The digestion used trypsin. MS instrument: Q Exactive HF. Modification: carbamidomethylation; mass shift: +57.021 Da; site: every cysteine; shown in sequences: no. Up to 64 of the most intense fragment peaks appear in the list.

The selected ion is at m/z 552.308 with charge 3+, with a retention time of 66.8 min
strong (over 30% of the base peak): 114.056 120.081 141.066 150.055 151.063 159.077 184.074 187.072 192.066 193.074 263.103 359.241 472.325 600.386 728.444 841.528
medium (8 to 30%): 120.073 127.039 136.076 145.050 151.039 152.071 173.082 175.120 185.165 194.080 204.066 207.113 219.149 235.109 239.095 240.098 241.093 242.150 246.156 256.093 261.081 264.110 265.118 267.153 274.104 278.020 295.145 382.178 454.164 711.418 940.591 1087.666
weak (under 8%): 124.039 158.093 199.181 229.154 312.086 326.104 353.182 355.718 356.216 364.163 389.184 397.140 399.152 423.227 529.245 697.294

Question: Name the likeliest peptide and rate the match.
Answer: {"GESFFFVLQQLLAR": "confident, 99%"}

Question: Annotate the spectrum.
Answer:
- 120.081: immonium F
- 158.093: y1-NH3
- 159.077: a2
- 175.120: y1
- 187.072: b2
- 207.113: internal-SF-CO
- 235.109: internal-SF
- 242.150: internal-LQ
- 246.156: y2
- 256.093: b3-H2O
- 274.104: b3
- 295.145: internal-FF
- 359.241: y3
- 364.163: internal-SFF-H2O
- 382.178: internal-SFF
- 472.325: y4
- 529.245: internal-SFFF
- 600.386: y5
- 697.294: b6-H2O
- 711.418: y6-NH3
- 728.444: y6
- 841.528: y7
- 940.591: y8
- 1087.666: y9

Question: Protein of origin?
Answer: Hexamerin-like protein 2 (E0WBM7, Locusta migratoria), residues 249 to 262 (other genes whose proteins hold it: 1).

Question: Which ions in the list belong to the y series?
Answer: y1, y2, y3, y4, y5, y6, y7, y8 and y9.

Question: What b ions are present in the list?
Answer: b2 and b3.